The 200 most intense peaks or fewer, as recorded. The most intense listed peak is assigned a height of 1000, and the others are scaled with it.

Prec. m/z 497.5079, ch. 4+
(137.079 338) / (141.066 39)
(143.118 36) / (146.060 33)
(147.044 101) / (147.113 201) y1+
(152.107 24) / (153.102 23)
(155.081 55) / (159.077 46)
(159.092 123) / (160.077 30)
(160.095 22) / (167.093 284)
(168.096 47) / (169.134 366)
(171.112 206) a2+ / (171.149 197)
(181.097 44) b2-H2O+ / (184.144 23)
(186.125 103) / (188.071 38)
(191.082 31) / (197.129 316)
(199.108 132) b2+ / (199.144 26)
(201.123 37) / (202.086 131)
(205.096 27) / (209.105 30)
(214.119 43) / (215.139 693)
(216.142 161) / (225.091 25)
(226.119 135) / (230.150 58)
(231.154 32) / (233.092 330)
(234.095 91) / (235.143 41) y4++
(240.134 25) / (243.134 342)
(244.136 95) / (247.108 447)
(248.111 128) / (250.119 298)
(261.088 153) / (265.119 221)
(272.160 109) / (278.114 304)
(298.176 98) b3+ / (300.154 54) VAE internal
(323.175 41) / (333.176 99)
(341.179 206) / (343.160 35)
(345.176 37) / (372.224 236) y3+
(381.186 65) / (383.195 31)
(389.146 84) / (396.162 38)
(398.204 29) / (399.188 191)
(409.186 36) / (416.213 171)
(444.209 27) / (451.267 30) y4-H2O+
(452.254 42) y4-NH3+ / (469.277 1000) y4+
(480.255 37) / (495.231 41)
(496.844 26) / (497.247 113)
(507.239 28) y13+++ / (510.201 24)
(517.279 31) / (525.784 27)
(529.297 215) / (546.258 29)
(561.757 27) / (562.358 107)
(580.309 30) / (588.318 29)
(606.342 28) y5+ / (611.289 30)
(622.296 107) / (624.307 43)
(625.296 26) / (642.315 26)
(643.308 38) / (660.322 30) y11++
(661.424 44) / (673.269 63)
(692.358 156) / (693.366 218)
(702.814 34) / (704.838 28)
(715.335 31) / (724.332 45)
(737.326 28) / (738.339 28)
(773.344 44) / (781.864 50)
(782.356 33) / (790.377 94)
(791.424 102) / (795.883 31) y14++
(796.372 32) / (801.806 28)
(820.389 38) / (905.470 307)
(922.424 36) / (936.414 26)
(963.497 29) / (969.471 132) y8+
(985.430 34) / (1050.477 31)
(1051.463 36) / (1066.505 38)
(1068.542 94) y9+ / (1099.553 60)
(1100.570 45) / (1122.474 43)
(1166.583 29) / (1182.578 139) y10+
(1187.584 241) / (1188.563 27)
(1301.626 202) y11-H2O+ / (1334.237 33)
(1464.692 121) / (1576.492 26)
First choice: TPVVAEAHNVDTFHPPQK, confident, 99%
Modifications: none
Calculated monoisotopic mass: 1985.9959 Da
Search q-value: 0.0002
Protein: Acetyl-coenzyme A synthetase (BJF96_g449, A0A444S1H1)
Organism: Verticillium dahliae
Residues the ladder does not order: T1-P2, E6-A7, D11-F13, P16-Q17

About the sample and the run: Sample from Verticillium dahliae JR2. Experimental condition: strain: JR2; material: mycelium; medium: potato dextrose medium; time: 72 h growth; extract: GFP-Trap affinity pull-down. The peptides come from proteins digested with trypsin. Measured on Q Exactive HF. Peaks come from MaxQuant's processed lists, in which most multiply charged fragments are given as 1+.